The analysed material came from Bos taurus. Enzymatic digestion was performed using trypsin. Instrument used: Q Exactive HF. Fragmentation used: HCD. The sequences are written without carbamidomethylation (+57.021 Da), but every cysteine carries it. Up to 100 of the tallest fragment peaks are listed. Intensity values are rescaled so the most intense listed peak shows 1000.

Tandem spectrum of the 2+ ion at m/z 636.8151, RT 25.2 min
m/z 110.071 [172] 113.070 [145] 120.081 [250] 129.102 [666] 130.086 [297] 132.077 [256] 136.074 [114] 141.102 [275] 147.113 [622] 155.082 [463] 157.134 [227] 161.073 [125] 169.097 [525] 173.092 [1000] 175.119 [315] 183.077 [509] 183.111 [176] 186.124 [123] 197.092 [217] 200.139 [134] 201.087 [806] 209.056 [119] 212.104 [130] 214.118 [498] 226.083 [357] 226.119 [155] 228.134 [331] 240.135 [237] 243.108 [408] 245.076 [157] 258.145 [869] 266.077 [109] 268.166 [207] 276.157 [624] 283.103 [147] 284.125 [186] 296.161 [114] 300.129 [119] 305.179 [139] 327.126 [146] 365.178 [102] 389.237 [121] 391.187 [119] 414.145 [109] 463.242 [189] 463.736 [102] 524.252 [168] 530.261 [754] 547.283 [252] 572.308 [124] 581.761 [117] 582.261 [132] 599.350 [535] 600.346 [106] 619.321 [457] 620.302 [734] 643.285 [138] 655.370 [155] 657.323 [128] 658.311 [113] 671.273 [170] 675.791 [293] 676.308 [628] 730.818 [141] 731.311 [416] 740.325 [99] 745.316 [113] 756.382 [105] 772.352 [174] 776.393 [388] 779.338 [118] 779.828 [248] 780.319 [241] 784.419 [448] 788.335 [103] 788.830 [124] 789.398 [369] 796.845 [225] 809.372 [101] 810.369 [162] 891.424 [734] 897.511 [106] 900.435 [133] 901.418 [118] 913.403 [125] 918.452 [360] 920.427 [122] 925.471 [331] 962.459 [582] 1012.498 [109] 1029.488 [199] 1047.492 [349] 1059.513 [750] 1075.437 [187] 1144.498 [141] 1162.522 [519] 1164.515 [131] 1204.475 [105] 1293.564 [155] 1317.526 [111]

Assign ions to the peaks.
147.113 y(1); 276.157 y(2); 389.237 y(3); 776.393 y(7); 891.424 y(8); 962.459 y(9); 1059.513 y(10); 530.261 y(10)^2+; 214.118 b(2); 129.102 y(1)-H2O; 130.086 y(1)-NH3; 258.145 y(2)-H2O; 197.092 b(2)-NH3; 365.178 b(4)-NH3; 186.124 a(2); 284.125 internal PAD

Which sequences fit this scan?
VNPADGGCLLEK
Probability correct: 0.99
Close rivals: -
Likely co-fragmented peptide: EAINQGMDEELERDEK (3+, m/z 635.95): 201.087 b(2); 547.283 y(4); 918.452 y(7); 1047.492 y(8); 1162.522 y(9); 1293.564 y(10)